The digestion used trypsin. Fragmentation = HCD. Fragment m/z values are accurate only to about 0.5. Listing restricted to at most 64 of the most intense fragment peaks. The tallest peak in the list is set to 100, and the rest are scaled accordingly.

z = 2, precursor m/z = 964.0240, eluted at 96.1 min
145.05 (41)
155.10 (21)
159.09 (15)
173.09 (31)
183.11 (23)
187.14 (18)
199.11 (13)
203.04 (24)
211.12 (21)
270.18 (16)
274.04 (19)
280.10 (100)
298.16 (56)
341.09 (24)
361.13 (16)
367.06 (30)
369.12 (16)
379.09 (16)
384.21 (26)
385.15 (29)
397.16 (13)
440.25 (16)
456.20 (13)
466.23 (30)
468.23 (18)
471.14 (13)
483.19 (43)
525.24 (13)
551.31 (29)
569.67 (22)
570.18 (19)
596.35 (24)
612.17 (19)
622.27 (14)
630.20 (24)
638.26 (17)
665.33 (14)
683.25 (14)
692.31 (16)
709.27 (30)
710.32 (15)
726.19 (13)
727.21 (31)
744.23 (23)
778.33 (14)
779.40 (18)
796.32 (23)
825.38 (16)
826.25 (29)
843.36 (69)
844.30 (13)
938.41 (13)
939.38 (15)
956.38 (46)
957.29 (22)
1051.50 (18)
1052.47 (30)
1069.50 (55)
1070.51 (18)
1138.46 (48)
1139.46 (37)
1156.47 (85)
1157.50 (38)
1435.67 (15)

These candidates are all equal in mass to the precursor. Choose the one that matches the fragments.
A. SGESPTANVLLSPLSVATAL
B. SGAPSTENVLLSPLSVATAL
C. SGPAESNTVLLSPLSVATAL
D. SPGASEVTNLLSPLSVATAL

Choice A, SGESPTANVLLSPLSVATAL. Matches (b and y ions) = 10 for A, 8 for B, 7 for C and 5 for D.

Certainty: 99%
Fragment annotation: b2 145.05, y2 203.04, b3 274.04, b4 361.13, y5-H2O 456.20, b7-H2O 612.17, b7 630.20, b8-H2O 726.19, b8-NH3 727.21, b8 744.23, b9-H2O 825.38, b9-NH3 826.25, b9 843.36, b9 13C 844.30, b10-H2O 938.41, b10-NH3 939.38, b10 956.38, b10 13C 957.29, b11-H2O 1051.50, b11-NH3 1052.47, b11 1069.50, b11 13C 1070.51, b12-H2O 1138.46, b12-H2O 13C 1139.46, b12 1156.47, b12 13C 1157.50, b15-H2O 1435.67